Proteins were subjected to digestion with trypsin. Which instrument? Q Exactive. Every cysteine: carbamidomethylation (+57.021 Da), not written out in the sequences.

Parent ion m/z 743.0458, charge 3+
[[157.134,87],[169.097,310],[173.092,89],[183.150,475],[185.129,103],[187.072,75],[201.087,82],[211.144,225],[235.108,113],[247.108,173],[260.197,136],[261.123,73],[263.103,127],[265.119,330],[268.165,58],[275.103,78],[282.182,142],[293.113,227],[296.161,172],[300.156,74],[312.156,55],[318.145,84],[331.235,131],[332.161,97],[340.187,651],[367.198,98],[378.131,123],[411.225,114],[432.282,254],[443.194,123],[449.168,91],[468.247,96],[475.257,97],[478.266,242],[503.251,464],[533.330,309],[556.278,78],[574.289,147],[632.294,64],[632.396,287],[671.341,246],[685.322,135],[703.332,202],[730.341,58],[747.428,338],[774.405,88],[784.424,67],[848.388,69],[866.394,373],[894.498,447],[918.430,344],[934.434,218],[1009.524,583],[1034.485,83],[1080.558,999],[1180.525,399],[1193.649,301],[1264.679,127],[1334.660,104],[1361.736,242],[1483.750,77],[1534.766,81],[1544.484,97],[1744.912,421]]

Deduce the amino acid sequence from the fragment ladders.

Neutral mass 2226.116 Da (precursor m/z 743.0458, 3+).

y ions: C-terminus first, starting mass water plus a proton (19.018):
y2 260.197: +241.179 = possibly K + L/I (order not shown)
y3 331.235: +71.038 = A
y4 432.282: +101.047 = T
y5 533.330: +101.048 = T
y6 632.396: +99.066 = V
y7 747.428: +115.032 = D
y8 894.498: +147.070 = F
y9 1009.524: +115.026 = D
y10 1080.558: +71.034 = A
y11 1193.649: +113.091 = L/I
y12 1264.679: +71.030 = A
y13 1361.736: +97.057 = P
Whole peptide (MH+) minus the last y ion: 865.39 = a gap of unknown composition

b ladder, read from the N-terminal end, beginning with a proton (1.007):
b2 293.113: +292.106 = possibly E + Y (order not shown)
b ion 574.289: +281.176 = a gap of unknown composition
b ion 703.332: +129.043 = E
b ion 866.394: +163.062 = Y
b ion 1034.485: +168.091 = possibly A + P (order not shown)

Together the steps give <gap 292.106><gap 281.176>EYPALADFDVTTA<gap 241.179>, with each open stretch written as its mass. Mass does not tell L from I, so L stands for either.

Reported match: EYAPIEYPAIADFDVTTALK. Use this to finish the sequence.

The gap of 292.106 is EY, calculated 292.106.
The gap of 281.176 is API, calculated 281.174.
The gap of 241.179 is LK, calculated 241.179.
The whole peptide comes to 2226.110 Da, against 2226.116 measured.

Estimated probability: 0.99
Marked peaks: y10 (1080.558) | int(PIE) (340.187) | y9 (1009.524) | int(PI-28) (183.150) | int(PIEY) (503.251) | y8 (894.498) | b7 (866.394) | y7 (747.428) | a2 (265.119) | int(AP) (169.097) | y5 (533.330) | y11 (1193.649) | y6 (632.396) | y4 (432.282) | int(PIEYPA) (671.341) | y13 (1361.736) | b2 (293.113) | int(PI) (211.144) | b6 (703.332) | b5 (574.289) | int(API) (282.182) | y2 (260.197) | b6-18 (685.322) | y3 (331.235) | y12 (1264.679) | int(DF) (263.103) | int(DFD) (378.131) | b4-18 (443.194) | int(APIE) (411.225) | int(YA) (235.108) | int(AI) (185.129) | int(YAP) (332.161) | int(PAIAD) (468.247) | int(ADFD) (449.168) | int(TA) (173.092) | int(AI-28) (157.134) | b9 (1034.485) | b2-18 (275.103) | b5-18 (556.278) | int(AD) (187.072) | int(IAD) (300.156) | int(YP) (261.123) | b7-18 (848.388)